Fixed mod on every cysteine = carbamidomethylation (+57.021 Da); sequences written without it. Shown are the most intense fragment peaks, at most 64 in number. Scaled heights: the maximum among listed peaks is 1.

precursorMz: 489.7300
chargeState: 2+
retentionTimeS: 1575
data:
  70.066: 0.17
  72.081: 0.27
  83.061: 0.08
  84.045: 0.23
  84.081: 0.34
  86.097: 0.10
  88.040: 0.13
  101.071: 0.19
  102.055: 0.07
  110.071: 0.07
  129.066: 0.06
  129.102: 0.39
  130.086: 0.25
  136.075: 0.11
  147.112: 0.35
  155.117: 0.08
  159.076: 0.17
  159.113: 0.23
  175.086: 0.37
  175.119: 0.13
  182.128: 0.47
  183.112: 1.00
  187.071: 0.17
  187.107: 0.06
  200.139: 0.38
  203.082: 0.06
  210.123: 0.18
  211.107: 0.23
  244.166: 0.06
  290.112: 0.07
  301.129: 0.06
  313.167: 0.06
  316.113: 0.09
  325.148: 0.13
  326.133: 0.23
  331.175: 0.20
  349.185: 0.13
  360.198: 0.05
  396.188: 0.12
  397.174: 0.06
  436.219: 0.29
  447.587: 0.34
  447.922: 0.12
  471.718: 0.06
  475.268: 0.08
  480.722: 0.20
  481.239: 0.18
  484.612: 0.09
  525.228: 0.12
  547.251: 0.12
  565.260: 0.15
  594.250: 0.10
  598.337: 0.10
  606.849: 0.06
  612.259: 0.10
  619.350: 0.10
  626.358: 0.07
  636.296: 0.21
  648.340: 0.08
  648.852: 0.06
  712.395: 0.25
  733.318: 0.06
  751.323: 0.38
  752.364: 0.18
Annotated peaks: 72.081 [imm V], 84.045 [imm E-H2O], 84.081 [imm K-NH3], 88.040 [imm D], 101.071 [a1], 102.055 [imm E], 129.102 [y1-H2O], 130.086 [y1-NH3], 147.112 [y1], 200.139 [a2], 210.123 [b2-H2O], 211.107 [b2-NH3], 316.113 [DAE internal], 325.148 [b3-H2O], 326.133 [b3-NH3], 331.175 [y2-H2O], 349.185 [y2], 396.188 [b4-H2O], 397.174 [b4-NH3], 436.219 [y3], 480.722 [precursor-H2O++], 525.228 [b5-H2O], 547.251 [y4-H2O], 565.260 [y4], 612.259 [b6-H2O], 636.296 [y5], 733.318 [y6-H2O], 751.323 [y6]
Proposed peptide: QVDAESW[Oxidation]K
Estimated probability: 0.90
Close rivals: none in contention
Precursor error: +0.0 ppm
Matched intensity: 51%
Backbone bonds with an ion: 6 of 7
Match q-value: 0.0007
Source protein: Threonine--tRNA ligase 1, cytoplasmic (Tars1, Q9D0R2)
Location: 91-98
Protein's organism: Mus musculus
Precursor neutral mass: 977.445 Da
Order taken from the database: Q1-V2

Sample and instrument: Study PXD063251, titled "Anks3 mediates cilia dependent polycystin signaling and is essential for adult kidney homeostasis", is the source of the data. Biological source: Mus musculus. Conditions of this sample: strain: Pkd1 flox/flox; Pax8rtTA; TetOCre; material: primary kidney cell culture; extract: anti-Anks3 immunoprecipitate, 75 kDa gel band. Proteolysis: trypsin. The mass spectrometer used for acquisition was Q Exactive Plus.